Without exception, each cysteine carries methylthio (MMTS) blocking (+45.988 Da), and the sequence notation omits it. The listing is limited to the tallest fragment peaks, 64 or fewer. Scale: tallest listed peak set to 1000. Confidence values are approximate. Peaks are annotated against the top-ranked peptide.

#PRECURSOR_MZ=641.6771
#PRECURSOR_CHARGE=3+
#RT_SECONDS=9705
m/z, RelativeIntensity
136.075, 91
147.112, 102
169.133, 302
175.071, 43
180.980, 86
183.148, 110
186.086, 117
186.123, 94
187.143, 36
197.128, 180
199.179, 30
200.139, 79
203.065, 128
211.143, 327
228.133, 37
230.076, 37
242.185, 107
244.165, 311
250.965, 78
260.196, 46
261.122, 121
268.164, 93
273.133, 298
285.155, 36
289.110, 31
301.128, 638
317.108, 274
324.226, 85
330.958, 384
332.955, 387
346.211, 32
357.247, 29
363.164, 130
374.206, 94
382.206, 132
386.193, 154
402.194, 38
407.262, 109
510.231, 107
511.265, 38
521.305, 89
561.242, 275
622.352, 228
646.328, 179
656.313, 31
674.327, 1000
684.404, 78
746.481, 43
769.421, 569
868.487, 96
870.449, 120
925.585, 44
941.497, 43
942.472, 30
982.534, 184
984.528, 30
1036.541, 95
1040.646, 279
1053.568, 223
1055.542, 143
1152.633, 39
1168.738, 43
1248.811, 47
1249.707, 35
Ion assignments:
y1: 147.112
y2: 260.196
y3: 407.262
y4: 521.305
y5: 622.352
y6: 769.421
y7: 868.487
y8: 982.534
y9: 1053.568
y10: 1152.633
y11: 1249.707
b2: 301.128
b4: 561.242
b5: 674.327
b6++: 386.193
b7: 870.449
b8: 941.497
b9: 1055.542
y2-H2O: 242.185
y9-NH3: 1036.541
b5-H2O: 656.313
a2: 273.133
a5: 646.328
internal-PV-CO: 169.133
internal-IP-CO: 183.148
internal-AN: 186.086
internal-PV: 197.128
internal-IP: 211.143
internal-YP: 261.122
internal-PVA: 268.164
internal-VAN: 285.155
internal-FTN: 363.164
internal-PYI: 374.206
internal-PVAN: 382.206
internal-FTNF: 510.231
Y immonium: 136.075
Interpretation: HYPYIPVANVFTNFLK
Probability: 99%
Alternatives: nothing close
Theoretical neutral mass: 1922.0091 Da
Matched intensity: 70%
Protein: Probable thioesterase YBR096W (YBR096W, P38256)
Location: 112-127
Measured neutral mass: 1922.009 Da
Residues whose order the peaks leave open: H1-Y2, P3-Y4

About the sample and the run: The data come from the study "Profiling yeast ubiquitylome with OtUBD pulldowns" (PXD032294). This sample is of Saccharomyces cerevisiae origin. Recorded for this sample: material: whole cell lysate, affinity pulldown eluate; medium: YPD; time: mid-exponential phase. Proteins were digested with trypsin. Acquired on Q Exactive.